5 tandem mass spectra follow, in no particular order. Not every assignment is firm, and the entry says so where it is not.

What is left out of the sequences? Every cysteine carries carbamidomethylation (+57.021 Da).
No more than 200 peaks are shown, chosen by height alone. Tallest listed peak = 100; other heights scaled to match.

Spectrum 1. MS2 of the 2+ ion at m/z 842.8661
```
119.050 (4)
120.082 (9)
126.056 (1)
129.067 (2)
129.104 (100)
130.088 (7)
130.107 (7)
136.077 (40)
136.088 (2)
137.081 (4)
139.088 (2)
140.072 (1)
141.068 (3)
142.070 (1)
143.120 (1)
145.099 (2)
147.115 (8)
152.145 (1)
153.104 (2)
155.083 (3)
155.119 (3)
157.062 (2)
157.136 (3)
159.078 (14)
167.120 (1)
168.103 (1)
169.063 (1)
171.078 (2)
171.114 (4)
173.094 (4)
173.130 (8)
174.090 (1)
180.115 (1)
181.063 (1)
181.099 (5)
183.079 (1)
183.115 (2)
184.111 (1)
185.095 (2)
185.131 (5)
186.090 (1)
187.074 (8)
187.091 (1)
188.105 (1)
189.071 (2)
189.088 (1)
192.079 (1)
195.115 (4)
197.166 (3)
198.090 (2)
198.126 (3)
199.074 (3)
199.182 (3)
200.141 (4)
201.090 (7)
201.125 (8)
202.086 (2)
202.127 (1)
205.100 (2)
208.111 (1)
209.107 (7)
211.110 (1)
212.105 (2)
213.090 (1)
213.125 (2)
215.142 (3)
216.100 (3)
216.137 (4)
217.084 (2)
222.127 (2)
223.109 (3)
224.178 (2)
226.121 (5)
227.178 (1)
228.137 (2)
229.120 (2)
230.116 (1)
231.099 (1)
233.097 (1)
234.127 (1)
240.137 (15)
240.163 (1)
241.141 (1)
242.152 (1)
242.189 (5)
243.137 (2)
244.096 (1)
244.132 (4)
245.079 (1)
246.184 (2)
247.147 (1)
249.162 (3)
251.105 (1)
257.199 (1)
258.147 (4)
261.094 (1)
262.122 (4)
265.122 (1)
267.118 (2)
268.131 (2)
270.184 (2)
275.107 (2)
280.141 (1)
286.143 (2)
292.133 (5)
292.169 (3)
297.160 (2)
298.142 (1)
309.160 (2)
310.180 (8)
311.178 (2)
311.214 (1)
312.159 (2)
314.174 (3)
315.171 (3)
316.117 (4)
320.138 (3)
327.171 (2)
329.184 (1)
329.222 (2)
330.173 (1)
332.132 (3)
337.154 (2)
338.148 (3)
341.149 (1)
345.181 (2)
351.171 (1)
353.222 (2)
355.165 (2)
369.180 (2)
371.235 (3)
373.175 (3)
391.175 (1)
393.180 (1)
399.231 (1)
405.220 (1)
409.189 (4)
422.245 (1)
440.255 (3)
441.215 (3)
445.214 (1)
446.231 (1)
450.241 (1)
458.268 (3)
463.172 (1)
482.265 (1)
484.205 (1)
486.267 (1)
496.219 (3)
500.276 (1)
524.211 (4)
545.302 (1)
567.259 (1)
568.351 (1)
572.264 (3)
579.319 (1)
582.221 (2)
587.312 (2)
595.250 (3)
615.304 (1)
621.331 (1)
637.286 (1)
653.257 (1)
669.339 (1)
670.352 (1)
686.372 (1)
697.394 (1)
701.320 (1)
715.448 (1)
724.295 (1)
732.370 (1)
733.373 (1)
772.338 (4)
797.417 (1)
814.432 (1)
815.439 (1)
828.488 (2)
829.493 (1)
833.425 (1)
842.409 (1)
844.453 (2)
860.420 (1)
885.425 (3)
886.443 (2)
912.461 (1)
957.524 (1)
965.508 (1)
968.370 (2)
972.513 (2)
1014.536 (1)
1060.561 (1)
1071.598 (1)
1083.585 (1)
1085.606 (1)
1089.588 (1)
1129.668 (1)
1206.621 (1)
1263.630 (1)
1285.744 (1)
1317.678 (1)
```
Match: none found

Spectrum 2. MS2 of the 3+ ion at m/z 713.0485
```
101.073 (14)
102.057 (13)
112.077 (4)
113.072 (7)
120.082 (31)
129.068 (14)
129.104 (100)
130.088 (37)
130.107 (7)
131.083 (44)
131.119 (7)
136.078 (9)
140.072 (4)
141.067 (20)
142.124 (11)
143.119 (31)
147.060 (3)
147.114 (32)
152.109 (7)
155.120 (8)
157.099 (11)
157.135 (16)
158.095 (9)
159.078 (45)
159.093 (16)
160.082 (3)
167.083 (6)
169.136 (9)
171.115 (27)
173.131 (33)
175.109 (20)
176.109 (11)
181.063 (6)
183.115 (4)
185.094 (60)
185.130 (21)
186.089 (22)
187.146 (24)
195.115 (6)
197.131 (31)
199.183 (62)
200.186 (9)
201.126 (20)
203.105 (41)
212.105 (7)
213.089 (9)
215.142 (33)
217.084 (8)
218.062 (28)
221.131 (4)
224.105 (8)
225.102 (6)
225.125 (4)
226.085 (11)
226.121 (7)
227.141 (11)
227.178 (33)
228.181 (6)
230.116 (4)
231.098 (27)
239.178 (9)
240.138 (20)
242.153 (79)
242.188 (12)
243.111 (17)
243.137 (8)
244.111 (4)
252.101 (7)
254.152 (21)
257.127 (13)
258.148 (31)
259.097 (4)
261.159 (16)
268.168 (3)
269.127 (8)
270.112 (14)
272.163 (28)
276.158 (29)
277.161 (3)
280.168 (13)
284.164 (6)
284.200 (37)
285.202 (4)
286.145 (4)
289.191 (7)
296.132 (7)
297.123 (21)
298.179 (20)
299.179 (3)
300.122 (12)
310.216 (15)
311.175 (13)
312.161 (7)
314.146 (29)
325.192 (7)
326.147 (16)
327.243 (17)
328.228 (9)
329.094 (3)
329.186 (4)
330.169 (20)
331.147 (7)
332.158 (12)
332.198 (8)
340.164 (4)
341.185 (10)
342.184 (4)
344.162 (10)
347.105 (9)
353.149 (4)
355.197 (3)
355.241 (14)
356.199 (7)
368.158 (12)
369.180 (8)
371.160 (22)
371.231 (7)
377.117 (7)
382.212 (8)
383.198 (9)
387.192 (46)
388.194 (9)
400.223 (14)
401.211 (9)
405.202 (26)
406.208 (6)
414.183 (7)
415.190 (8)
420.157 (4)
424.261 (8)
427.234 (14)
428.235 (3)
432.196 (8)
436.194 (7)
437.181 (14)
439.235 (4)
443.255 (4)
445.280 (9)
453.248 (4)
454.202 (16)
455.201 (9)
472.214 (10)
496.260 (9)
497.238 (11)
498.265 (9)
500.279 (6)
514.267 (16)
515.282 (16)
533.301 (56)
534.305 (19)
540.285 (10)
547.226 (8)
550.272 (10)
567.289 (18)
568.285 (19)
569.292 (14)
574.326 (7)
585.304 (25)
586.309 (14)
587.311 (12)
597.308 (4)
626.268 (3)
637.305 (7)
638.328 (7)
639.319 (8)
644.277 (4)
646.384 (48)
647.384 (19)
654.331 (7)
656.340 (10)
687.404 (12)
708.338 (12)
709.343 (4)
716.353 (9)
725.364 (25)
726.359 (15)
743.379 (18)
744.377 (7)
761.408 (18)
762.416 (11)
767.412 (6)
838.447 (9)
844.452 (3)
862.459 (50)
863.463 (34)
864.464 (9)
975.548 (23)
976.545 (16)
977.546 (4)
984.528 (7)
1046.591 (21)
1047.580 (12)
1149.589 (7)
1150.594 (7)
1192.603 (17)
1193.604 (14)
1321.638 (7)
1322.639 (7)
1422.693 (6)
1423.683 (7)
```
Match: unidentified

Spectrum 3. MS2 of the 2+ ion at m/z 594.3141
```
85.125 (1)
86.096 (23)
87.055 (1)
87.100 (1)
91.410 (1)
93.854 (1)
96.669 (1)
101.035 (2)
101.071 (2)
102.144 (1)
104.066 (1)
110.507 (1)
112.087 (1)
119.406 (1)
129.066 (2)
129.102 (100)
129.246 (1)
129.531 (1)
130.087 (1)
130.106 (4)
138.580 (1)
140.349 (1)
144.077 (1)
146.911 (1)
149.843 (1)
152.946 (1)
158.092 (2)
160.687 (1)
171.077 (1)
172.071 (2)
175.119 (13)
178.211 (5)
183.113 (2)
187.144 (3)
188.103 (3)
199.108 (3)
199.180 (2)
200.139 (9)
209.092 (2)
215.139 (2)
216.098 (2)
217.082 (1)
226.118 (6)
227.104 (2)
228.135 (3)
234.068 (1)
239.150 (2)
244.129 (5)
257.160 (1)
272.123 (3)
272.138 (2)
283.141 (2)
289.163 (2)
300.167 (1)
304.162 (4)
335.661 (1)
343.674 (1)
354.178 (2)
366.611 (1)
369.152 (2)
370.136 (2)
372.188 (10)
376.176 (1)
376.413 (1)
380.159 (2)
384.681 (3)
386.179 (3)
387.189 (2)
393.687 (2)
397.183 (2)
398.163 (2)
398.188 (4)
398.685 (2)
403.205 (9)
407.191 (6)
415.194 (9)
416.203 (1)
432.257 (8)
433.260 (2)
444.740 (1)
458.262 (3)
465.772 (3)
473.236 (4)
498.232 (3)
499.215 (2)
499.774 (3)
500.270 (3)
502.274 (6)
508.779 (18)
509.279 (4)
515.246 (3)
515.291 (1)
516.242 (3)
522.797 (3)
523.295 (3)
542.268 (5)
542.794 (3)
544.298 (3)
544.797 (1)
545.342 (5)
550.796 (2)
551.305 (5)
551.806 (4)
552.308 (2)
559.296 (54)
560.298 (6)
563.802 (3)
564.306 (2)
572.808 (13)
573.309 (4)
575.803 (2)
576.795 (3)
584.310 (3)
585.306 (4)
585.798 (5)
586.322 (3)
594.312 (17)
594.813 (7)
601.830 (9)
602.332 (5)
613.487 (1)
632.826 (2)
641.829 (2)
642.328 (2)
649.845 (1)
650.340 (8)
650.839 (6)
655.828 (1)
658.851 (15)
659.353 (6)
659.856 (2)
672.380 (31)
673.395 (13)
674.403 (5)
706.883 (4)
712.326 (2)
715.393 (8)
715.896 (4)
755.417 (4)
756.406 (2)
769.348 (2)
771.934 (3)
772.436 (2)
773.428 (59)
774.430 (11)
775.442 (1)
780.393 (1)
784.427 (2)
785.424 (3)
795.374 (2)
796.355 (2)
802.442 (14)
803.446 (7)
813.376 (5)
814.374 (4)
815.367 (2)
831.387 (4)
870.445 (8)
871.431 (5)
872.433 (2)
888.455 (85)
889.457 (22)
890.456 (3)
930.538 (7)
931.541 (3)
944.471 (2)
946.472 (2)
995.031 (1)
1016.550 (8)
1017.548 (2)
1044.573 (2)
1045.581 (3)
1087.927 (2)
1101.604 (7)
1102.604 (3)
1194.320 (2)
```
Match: [+42.0106]-GAKDTLGVNNR picked at isotope +1
P(correct): 0.99
Fragment assignments: imm L/I 86.096, imm N 87.055, imm L/I M+1 87.100, imm R-NH3 112.087, y1-NH3 158.092, b2 171.077, y1 175.119, internal TL-CO 187.144, internal AK 200.139, internal TL 215.139, internal DT 217.082, internal KD 244.129, y2-NH3 272.138, y2 289.163, y3-NH3 386.179, internal DTLG 387.189, y3 403.205, internal KDTL 458.262, y9-H2O^2+ 499.774, y9-H2O^2+ M+1 500.270, y4 502.274, y9^2+ 508.779, y9^2+ M+1 509.279, b5 515.246, b5 M+1 516.242, y5-NH3 542.268, y10^2+ 544.298, y10^2+ M+1 544.797, y5 559.296, y5 M+1 560.298, y6 672.380, y6 M+1 673.395, y6 M+2 674.403, y7-H2O 755.417, y7-NH3 756.406, y7 773.428, y7 M+1 774.430, y7 M+2 775.442, b8 784.427, b8 M+1 785.424, y8-H2O 870.445, y8-NH3 871.431, y8-NH3 M+1 872.433, y8 888.455, y8 M+1 889.457, y8 M+2 890.456, y9 1016.550, y9 M+1 1017.548

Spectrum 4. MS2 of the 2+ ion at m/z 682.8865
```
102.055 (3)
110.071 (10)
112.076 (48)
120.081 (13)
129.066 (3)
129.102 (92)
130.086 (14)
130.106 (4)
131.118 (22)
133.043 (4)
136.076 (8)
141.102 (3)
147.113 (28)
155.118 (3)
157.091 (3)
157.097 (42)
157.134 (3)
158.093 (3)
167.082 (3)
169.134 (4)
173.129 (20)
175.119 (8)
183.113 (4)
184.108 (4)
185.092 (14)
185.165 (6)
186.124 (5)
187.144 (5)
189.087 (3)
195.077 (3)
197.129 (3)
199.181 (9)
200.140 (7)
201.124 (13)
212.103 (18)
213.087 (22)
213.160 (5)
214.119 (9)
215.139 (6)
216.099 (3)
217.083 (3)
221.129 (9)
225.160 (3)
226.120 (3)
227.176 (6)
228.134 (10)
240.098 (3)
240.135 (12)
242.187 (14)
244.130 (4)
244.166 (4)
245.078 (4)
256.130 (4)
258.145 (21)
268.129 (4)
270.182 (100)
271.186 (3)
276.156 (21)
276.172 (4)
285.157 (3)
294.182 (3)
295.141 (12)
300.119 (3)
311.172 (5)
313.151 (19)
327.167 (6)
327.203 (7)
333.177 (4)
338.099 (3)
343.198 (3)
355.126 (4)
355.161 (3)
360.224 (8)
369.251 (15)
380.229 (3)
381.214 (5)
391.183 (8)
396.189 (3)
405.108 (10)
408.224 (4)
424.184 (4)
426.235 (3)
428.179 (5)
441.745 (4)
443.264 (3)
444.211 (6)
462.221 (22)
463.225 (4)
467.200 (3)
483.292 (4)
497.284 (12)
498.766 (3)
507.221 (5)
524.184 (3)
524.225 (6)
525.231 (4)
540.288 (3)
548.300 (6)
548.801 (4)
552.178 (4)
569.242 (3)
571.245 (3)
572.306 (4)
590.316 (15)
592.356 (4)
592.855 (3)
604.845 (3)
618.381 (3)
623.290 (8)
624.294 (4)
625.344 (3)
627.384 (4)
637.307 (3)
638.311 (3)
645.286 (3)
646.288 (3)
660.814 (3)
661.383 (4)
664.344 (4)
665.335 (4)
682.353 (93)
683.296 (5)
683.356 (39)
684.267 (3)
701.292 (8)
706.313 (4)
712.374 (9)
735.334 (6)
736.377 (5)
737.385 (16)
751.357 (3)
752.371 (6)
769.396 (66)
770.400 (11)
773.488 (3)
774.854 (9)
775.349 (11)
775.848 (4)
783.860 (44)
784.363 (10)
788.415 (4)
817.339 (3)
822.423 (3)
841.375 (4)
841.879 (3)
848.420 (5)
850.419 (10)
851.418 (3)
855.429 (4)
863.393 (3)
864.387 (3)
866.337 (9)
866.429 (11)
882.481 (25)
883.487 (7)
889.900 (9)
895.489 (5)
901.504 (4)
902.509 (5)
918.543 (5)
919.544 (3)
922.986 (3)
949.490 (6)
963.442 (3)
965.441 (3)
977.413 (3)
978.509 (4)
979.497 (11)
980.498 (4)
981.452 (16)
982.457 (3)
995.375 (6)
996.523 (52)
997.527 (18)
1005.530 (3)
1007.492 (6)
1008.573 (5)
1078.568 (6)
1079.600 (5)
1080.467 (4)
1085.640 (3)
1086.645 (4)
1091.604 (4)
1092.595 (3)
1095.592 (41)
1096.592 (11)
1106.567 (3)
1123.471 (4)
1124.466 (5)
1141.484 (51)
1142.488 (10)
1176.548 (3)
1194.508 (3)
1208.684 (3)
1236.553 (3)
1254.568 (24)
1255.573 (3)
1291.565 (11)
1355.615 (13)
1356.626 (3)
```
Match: [+42.0106]-LIVNIGSQHNVK picked at isotope +1
P(correct): 0.90
Fragment assignments: imm H 110.071, y1-H2O 129.102, y1-NH3 130.086, y1-H2O M+1 130.106, y1 147.113, internal IGS-H2O 240.135, internal IGS 258.145, internal NIG 285.157, internal IVN 327.203, y3-NH3 343.198, y3 360.224, y8^2+ 441.745, internal SQHN 467.200, y4 497.284, y9^2+ 498.766, y10^2+ 548.300, y10^2+ M+1 548.801, y11^2+ 604.845, y5 625.344, y6 712.374, y7-NH3 752.371, y7 769.396, y7 M+1 770.400, y8 882.481, y8 M+1 883.487, y9-H2O 978.509, y9-NH3 979.497, y9-NH3 M+1 980.498, y9 996.523, y9 M+1 997.527, y10-NH3 1078.568, y10 1095.592, y10 M+1 1096.592, y11 1208.684

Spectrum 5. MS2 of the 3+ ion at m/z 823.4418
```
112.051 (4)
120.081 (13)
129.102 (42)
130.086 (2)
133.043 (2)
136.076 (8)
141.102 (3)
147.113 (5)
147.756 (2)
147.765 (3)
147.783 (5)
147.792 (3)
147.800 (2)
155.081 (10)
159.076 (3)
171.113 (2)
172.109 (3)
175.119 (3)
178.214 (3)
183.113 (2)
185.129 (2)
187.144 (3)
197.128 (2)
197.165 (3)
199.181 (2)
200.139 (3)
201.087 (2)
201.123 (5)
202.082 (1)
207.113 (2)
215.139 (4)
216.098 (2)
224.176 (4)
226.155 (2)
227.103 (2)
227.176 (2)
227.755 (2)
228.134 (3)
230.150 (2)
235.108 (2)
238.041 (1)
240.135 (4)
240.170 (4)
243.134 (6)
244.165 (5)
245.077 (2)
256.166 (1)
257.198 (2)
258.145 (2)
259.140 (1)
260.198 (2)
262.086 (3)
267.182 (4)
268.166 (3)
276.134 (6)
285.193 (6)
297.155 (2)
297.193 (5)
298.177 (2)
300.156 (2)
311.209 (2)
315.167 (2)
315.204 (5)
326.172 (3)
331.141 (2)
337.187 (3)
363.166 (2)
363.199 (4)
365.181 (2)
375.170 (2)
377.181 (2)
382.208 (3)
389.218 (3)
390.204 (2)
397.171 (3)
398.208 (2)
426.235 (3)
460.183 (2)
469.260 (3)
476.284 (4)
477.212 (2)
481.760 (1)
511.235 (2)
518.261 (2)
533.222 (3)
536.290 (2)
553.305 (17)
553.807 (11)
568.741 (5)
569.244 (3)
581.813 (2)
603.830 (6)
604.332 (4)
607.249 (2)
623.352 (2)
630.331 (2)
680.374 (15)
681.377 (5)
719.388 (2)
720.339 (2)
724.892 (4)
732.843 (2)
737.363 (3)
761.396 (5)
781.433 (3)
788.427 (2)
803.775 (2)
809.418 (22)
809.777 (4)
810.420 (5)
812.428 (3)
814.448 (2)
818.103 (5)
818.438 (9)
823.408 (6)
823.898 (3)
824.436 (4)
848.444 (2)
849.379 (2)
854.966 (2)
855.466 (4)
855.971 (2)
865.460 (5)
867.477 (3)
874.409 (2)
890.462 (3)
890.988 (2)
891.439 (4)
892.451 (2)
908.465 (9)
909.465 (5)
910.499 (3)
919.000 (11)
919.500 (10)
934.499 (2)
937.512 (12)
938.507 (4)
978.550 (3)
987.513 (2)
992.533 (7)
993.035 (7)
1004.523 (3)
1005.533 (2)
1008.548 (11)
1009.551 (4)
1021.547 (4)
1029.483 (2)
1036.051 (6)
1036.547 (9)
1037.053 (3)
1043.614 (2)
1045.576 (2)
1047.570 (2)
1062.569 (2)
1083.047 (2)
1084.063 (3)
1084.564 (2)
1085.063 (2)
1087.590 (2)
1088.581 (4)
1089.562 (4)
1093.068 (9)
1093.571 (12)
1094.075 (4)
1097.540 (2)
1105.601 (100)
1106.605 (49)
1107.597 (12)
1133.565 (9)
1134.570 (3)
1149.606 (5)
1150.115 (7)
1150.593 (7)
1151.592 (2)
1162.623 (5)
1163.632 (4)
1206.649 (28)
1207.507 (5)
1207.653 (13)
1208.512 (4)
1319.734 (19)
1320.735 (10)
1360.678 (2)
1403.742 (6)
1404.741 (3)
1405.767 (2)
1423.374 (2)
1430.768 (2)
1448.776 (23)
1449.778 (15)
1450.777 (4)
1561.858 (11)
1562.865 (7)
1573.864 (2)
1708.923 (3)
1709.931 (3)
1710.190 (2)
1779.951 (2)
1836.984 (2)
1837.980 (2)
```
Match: [+42.0106]-KINSFGAFIELTPAKEGFLSTR
P(correct): 0.99
Fragment assignments: imm F 120.081, b1 171.113, y1 175.119, internal LS-H2O 183.113, internal LT-CO 187.144, internal LT-H2O 197.128, internal AK 200.139, internal LS 201.123, internal NS 202.082, internal SF-CO 207.113, internal LT 215.139, internal IN 228.134, internal KE-CO 230.150, internal SF 235.108, internal KE-H2O 240.135, internal IE 243.134, internal KE 258.145, y2-NH3 259.140, internal FGA 276.134, internal INS-H2O 297.155, internal PAK 297.193, internal INS 315.167, internal SFGA 363.166, y3 363.199, internal GAFI 389.218, internal FIE 390.204, internal PAKE 426.235, y8^2+ 469.260, y4 476.284, y10^2+ 553.305, y10^2+ M+1 553.807, y11^2+ 603.830, y11^2+ M+1 604.332, y5 623.352, internal PAKEGF 630.331, y6 680.374, y6 M+1 681.377, y13^2+ 724.892, y14^2+ 781.433, y7 809.418, y7 M+1 810.420, y15^2+ 854.966, y15^2+ M+1 855.466, y15^2+ M+2 855.971, y17^2+ 919.000, y17^2+ M+1 919.500, y8 937.512, y8 M+1 938.507, y18^2+ 992.533, y18^2+ M+1 993.035, y9 1008.548, y9 M+1 1009.551, y19^2+ 1036.051, y19^2+ M+1 1036.547, y19^2+ M+2 1037.053, y20-H2O^2+ 1084.063, y20-H2O^2+ M+1 1084.564, y20-H2O^2+ M+2 1085.063, y10-H2O 1087.590, y10-NH3 1088.581, y20^2+ 1093.068, y20^2+ M+1 1093.571, y20^2+ M+2 1094.075, y10 1105.601, y10 M+1 1106.605, y10 M+2 1107.597, b10 1149.606, b10 M+1 1150.593, b10 M+2 1151.592, y11 1206.649, y11 M+1 1207.653, y12 1319.734, y12 M+1 1320.735, y13-H2O 1430.768, y13 1448.776, y13 M+1 1449.778, y13 M+2 1450.777, y14 1561.858, y14 M+1 1562.865, y15 1708.923, y15 M+1 1709.931, y16 1779.951, y17 1836.984, y17 M+1 1837.980

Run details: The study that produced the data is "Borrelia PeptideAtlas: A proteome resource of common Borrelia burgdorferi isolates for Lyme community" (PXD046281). Derived from Borreliella burgdorferi. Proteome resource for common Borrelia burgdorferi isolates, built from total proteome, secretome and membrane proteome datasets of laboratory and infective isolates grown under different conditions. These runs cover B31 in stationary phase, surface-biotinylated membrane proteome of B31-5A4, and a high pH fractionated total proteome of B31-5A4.